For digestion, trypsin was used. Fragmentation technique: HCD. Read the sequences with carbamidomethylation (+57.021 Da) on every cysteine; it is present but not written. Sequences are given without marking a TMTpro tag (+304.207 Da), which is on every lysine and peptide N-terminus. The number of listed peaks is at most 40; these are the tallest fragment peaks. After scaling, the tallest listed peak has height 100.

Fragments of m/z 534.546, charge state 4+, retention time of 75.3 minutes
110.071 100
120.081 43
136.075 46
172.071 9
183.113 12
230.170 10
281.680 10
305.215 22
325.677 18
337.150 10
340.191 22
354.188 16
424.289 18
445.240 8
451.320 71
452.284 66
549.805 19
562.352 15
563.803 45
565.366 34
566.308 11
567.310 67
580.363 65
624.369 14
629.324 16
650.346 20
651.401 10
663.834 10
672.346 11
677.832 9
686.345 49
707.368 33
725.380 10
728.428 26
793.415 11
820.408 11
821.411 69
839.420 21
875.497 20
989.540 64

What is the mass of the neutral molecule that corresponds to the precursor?
It is 2134.155 Da, since (m/z − 1.00728) × 4 gives that value.

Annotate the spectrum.
H immonium (110.071) | F immonium (120.081) | Y immonium (136.075) | y2-H2O++ (281.680) | whole tag (305.215) | a1 (424.289) | y1 (451.320) | b1 (452.284) | y2-H2O (562.352) | b6++ (563.803) | b2 (565.366) | y2 (580.363) | b7++ (629.324) | y3 (651.401) | b8-NH3++ (677.832) | b8++ (686.345) | b3 (728.428) | b4 (875.497) | b5 (989.540)

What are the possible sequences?
FIYFNHMNLAEK - 0.99

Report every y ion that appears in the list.
y1, y2 and y3.

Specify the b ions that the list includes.
b1, b2, b3, b4, b5, b6, b7 and b8.

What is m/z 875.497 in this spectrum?
Identity of m/z 875.497: b4 - the first 4 residues (FIYF), charge 1+.